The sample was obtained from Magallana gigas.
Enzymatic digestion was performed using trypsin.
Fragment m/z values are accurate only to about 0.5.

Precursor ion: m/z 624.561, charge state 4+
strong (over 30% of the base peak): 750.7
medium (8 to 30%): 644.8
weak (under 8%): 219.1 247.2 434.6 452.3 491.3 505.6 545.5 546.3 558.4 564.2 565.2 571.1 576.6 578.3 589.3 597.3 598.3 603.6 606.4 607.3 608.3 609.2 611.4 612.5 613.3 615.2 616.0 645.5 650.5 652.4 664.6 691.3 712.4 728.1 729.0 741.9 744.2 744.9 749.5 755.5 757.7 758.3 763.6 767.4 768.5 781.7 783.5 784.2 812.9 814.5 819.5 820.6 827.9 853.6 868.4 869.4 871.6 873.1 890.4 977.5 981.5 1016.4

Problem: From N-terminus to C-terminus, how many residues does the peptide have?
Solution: 21 residues.

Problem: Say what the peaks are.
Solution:
m/z 452.3: y4
m/z 652.4: y6 +SL
m/z 767.4: y7 +D
m/z 868.4: y8 +T
m/z 644.8: y16+++
m/z 750.7: y19+++ +DSD
m/z 247.2: b2 +FV
m/z 564.2: b5 +DSD
m/z 219.1: a2
m/z 869.4: y8 13C

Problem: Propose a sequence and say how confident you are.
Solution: FVDSDVKFENFWITDSLPHAK (very strong, 99%)